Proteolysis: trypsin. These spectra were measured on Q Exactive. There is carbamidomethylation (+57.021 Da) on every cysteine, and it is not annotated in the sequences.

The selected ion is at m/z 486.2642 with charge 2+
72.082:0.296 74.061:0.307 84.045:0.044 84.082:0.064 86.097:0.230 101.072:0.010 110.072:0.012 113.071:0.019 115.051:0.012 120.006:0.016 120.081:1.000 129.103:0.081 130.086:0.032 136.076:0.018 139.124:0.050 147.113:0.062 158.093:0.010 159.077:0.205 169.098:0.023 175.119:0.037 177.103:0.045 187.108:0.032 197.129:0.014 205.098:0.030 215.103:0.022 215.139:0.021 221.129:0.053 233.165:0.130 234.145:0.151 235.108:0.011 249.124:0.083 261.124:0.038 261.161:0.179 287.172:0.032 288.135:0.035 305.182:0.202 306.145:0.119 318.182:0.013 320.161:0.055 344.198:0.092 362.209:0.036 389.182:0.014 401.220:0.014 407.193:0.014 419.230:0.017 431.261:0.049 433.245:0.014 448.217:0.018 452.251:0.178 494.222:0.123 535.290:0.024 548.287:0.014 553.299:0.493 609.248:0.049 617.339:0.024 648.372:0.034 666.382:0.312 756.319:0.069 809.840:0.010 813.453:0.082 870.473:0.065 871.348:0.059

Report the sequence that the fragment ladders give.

The precursor at m/z 486.2642, charge 2+, has a neutral mass of 970.514 Da.

With water plus a proton (19.018) as the starting point, the y ladder from the C-terminus reads:
y1 147.113: +128.095 = K
y2 234.145: +87.032 = S
y3 305.182: +71.037 = A
y4 452.251: +147.069 = F
y5 553.299: +101.048 = T
y6 666.382: +113.083 = L/I
y7 813.453: +147.071 = F
y8 870.473: +57.020 = G
Difference between MH+ and the last y ion: 101.05 = T

b ions: N-terminus first, starting mass one proton (1.007):
b2 159.077: +158.070 = a gap, perhaps A + S, or G + T
b3 306.145: +147.068 = F
b4 419.230: +113.085 = L/I

Sequence matched: TGFITFASK (theoretical mass 970.512 Da). The ladders do not distinguish L from I.

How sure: confident
Identified fragments:
74.061: a1+
84.082: immonium K-NH3
86.097: immonium L/I
120.081: immonium F
129.103: y1-H2O+
130.086: y1-NH3+
147.113: y1+
159.077: b2+
177.103: internal GF-CO
197.129: internal IT-H2O
205.098: internal GF
215.139: internal IT
221.129: internal TF-CO
233.165: internal FI-CO
234.145: y2+
249.124: internal TF
261.161: internal FI
287.172: y3-H2O+
288.135: b3-H2O+
305.182: y3+
306.145: b3+
318.182: internal GFI
320.161: internal TFA
344.198: internal FIT-H2O
362.209: internal FIT
401.220: b4-H2O+
407.193: internal TFAS
419.230: b4+
433.245: internal ITFA
452.251: y4+
535.290: y5-H2O+
553.299: y5+
648.372: y6-H2O+
666.382: y6+
813.453: y7+
870.473: y8+
Apparently also in the isolation window: VDFDGMMR/2 at m/z 485.71, with y1+ 175.119, b2+ 215.103, y4+ 494.222, y5+ 609.248, y6+ 756.319, y7+ 871.348